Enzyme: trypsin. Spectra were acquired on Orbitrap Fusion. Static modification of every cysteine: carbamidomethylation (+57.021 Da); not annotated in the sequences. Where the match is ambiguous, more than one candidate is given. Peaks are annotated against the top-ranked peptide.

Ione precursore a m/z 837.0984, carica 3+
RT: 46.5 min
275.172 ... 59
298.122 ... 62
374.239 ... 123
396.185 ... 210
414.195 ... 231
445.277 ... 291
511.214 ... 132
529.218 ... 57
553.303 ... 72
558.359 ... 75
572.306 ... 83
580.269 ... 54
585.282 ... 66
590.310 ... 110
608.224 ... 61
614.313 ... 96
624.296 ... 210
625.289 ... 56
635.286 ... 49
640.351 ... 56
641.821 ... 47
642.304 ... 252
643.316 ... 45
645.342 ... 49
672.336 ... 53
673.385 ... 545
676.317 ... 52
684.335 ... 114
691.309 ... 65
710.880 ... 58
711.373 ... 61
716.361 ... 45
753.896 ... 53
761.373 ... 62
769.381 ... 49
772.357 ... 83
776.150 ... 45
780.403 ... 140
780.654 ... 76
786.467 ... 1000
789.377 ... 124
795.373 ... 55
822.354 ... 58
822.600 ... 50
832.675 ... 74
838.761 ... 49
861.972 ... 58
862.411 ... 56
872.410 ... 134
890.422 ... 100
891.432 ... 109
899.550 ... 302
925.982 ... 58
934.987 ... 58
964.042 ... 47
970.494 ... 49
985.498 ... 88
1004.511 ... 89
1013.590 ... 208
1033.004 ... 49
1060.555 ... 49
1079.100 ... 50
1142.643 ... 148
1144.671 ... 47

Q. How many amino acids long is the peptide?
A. A total of 22 residues.

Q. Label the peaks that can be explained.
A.
275.172: y2
374.239: y3
445.277: y4
558.359: y5
673.385: y6
786.467: y7
899.550: y8
1013.590: y9
1142.643: y10
753.896: y13²⁺
414.195: b4
529.218: b5
642.304: b6
789.377: b7
890.422: b8
925.982: y16-NH3²⁺
396.185: b4-H2O
511.214: b5-H2O
624.296: b6-H2O
625.289: b6-NH3
772.357: b7-NH3
872.410: b8-H2O
985.498: b9-H2O
614.313: a6
891.432: b8 M+1

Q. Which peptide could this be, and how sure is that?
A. EANVDLFTLSNYENLLDLAVQK (99%)

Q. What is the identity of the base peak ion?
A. The signal at m/z 786.467 is annotated y7: the last 7 residues (LDLAVQK), charge 1+.

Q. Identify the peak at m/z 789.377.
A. mz=789.377; ion=b7; description=the first 7 residues (EANVDLF), charge 1+

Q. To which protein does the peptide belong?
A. Orotate phosphoribosyltransferase (pyrE, A0AAC9D046, Flavobacterium anhuiense), residues 169 to 190.

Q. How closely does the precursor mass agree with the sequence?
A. The calculated value is m/z 837.0989, and the resulting error is -0.6 ppm.